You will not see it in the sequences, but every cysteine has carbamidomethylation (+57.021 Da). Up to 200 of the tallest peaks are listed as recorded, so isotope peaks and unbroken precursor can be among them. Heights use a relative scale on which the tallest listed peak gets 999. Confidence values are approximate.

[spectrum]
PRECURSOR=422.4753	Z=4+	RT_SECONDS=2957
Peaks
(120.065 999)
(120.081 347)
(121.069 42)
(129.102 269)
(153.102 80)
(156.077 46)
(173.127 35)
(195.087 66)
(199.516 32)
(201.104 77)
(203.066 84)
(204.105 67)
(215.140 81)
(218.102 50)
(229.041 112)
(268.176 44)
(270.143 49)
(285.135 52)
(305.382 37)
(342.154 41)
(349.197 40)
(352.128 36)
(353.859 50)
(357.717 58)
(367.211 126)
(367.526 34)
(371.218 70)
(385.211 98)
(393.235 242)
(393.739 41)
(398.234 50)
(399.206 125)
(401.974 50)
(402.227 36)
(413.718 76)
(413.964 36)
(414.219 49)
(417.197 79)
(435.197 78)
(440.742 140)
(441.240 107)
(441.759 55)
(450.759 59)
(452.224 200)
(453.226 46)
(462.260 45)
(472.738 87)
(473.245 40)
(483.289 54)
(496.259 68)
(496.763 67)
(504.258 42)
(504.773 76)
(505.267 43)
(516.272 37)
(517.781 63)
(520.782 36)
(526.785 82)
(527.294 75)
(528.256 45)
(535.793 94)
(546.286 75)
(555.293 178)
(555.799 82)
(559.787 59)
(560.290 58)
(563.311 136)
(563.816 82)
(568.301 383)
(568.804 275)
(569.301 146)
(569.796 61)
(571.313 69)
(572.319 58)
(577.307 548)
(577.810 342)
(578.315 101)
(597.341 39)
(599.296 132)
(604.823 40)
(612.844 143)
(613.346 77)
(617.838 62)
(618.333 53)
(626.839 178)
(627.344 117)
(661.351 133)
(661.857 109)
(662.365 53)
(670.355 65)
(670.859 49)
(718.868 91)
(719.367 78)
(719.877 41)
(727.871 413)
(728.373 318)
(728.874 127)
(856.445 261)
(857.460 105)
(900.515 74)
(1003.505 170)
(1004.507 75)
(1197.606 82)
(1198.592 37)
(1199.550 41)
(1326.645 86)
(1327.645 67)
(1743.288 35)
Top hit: KEGHFPRVTTVSDLT
Estimated probability: 99%
Other contenders: none
Modified residues: none
Chemical formula: C74H119N21O24
Intensity explained: 54%
Backbone bonds with an ion: 8 of 14
Residues whose order the peaks leave open: K1-H4, P6-T9
Annotation:
120.065: y1+
120.081: imm. F
121.069: y1+ 13C
195.087: int. GH
203.066: int. SD
215.140: y2-H2O+
218.102: b4-NH3++
285.135: int. HF
342.154: int. GHF
385.211: b10+++
417.197: y4-H2O+
435.197: b4-NH3+
452.224: b4+
453.226: b4+ 13C
516.272: y5-H2O+
517.781: b9-H2O++
526.785: b9++
535.793: y10-H2O++
568.301: b10-H2O++
568.804: b10-H2O++ 13C
569.301: b10-H2O++ 13C2
577.307: b10++
577.810: b10++ 13C
578.315: b10++ 13C2
599.296: b5+
617.838: b11-H2O++
626.839: b11++
627.344: b11++ 13C
661.351: b12-H2O++
661.857: b12-H2O++ 13C
662.365: b12-H2O++ 13C2
670.355: b12++
670.859: b12++ 13C
718.868: b13-H2O++
719.367: b13-H2O++ 13C
727.871: b13++
728.373: b13++ 13C
728.874: b13++ 13C2

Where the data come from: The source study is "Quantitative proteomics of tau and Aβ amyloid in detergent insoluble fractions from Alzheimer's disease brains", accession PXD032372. The specimen is from Homo sapiens. Sample conditions: material: frontal cortex; clinical group: Alzheimer's disease. The protease used was Lys-N. Instrument: Orbitrap Eclipse, HCD.